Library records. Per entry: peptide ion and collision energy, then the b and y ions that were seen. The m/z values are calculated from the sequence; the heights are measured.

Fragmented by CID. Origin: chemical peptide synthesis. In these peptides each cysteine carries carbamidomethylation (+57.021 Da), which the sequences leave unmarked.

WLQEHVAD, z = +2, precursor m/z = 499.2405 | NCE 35
205.082 = 14 y2
300.171 = 35 b2
304.150 = 3 y3
347.669 = 3 b5++
349.659 = 2 y6++
397.203 = 22 b6++
406.201 = 2 y7++
428.229 = 12 b3
432.722 = 100 b7++
441.209 = 10 y4
557.272 = 3 b4
570.252 = 18 y5
694.331 = 10 b5
698.310 = 92 y6
793.399 = 26 b6
811.394 = 12 y7
864.436 = 15 b7

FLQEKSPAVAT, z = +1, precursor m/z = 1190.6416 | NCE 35
389.218 = 6 b3
458.261 = 3 y5
518.261 = 20 b4
545.293 = 3 y6
646.356 = 22 b5
673.388 = 9 y7
733.388 = 75 b6
802.430 = 5 y8
830.441 = 4 b7
901.478 = 14 b8
930.489 = 3 y9
1000.546 = 88 b9
1043.573 = 7 y10
1071.583 = 100 b10

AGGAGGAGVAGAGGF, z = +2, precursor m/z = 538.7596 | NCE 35
166.086 = 18 y1
186.087 = 3 b3
223.108 = 9 y2
257.124 = 9 b4
280.129 = 21 y3
314.146 = 6 b5
351.166 = 10 y4
371.167 = 5 b6
408.188 = 70 y5
442.204 = 43 b7
479.225 = 100 y6
499.226 = 13 b8
578.293 = 6 y7
598.294 = 72 b9
635.315 = 35 y8
669.331 = 67 b10
706.352 = 9 y9
726.353 = 19 b11
763.373 = 21 y10
797.390 = 52 b12
820.395 = 20 y11
854.411 = 19 b13
891.432 = 2 y12
911.433 = 33 b14

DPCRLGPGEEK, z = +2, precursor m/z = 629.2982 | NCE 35
276.155 = 1 y2
523.258 = 3 y9++
571.785 = 100 y10++
982.441 = 3 b9
1111.484 = 1 b10

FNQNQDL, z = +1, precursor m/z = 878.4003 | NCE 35
262.119 = 2 b2
375.187 = 2 y3
390.177 = 8 b3
489.230 = 17 y4
504.220 = 22 b4
617.289 = 27 y5
632.279 = 64 b5
731.332 = 7 y6
747.306 = 100 b6

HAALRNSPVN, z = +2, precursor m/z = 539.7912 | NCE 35
209.103 = 29 b2
280.140 = 6 b3
329.182 = 10 y3
375.704 = 2 b7++
393.224 = 8 b4
400.225 = 4 y7++
416.214 = 8 y4
424.230 = 13 b8++
471.262 = 4 y9++
473.764 = 100 b9++
530.257 = 67 y5
549.326 = 6 b5
663.369 = 4 b6
686.358 = 15 y6
750.401 = 12 b7
799.442 = 13 y7
870.479 = 62 y8
941.516 = 17 y9
946.522 = 15 b9

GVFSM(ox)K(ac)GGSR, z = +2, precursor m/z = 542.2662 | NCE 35
157.097 = 1 b2
175.119 = 4 y1
262.151 = 4 y2
304.166 = 7 b3
319.172 = 5 y3
347.171 = 2 y6++
376.194 = 29 y4
391.198 = 11 b4
411.694 = 2 b8++
455.210 = 18 b9++
464.221 = 100 y8++
513.755 = 9 y9++
546.299 = 4 y5
693.335 = 12 y6
708.339 = 11 b6
765.360 = 4 b7
780.367 = 32 y7
822.381 = 3 b8
909.413 = 4 b9
927.435 = 13 y8

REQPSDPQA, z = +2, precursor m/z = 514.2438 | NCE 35
218.114 = 2 y2
286.151 = 3 b2
299.651 = 2 b5++
315.166 = 55 y3
405.691 = 4 b7++
414.210 = 61 b3
430.193 = 7 y4
469.720 = 100 b8++
598.294 = 11 b5
614.278 = 33 y6
713.321 = 100 b6
742.337 = 2 y7
810.374 = 3 b7

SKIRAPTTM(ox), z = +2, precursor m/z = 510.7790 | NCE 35
166.053 = 30 y1
216.134 = 26 b2
267.101 = 24 y2
329.218 = 15 b3
368.149 = 4 y3
377.732 = 2 b7++
428.256 = 35 b8++
465.201 = 37 y4
467.263 = 11 y8++
485.319 = 33 b4
536.238 = 20 y5
556.357 = 43 b5
653.409 = 9 b6
692.340 = 41 y6
754.457 = 22 b7
805.424 = 100 y7
855.505 = 46 b8

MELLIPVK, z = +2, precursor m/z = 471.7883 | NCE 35
147.113 = 1 y1
261.090 = 58 b2
341.747 = 17 y6++
343.234 = 31 y3
374.174 = 26 b3
406.268 = 1 y7++
456.318 = 20 y4
487.258 = 10 b4
569.402 = 41 y5
600.343 = 15 b5
682.486 = 100 y6
796.464 = 3 b7
811.529 = 19 y7

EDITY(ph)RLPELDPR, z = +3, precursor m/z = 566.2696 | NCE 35
175.119 = 5 y1
245.077 = 4 b2
250.645 = 2 y4++
272.172 = 71 y2
315.166 = 1 y5++
358.161 = 3 b3
363.693 = 21 y6++
387.199 = 6 y3
420.235 = 8 y7++
429.673 = 4 b6++
459.209 = 6 b4
486.215 = 7 b7++
498.285 = 11 y8++
500.283 = 14 y4
534.742 = 28 b8++
599.263 = 5 b9++
619.800 = 14 y9++
629.325 = 7 y5
655.805 = 7 b10++
670.324 = 41 y10++
702.238 = 4 b5
713.319 = 100 b11++
726.378 = 30 y6
761.845 = 4 b12++
784.379 = 8 y12++
839.462 = 3 y7
858.339 = 2 b6
971.423 = 4 b7
1068.476 = 3 b8

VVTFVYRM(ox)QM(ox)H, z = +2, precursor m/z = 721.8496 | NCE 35
300.192 = 7 b3
303.112 = 8 y2
431.171 = 27 y3
447.260 = 14 b4
449.189 = 3 y6++
498.723 = 5 y7++
506.768 = 2 b8++
546.329 = 12 b5
570.797 = 4 b9++
572.257 = 26 y8++
578.206 = 12 y4
622.781 = 100 y9++
644.315 = 5 b10++
672.315 = 15 y10++
709.392 = 5 b6
734.307 = 15 y5
865.493 = 23 b7
897.371 = 63 y6
996.439 = 30 y7
1012.528 = 13 b8
1140.587 = 24 b9
1143.507 = 5 y8
1244.555 = 11 y9
1287.622 = 49 b10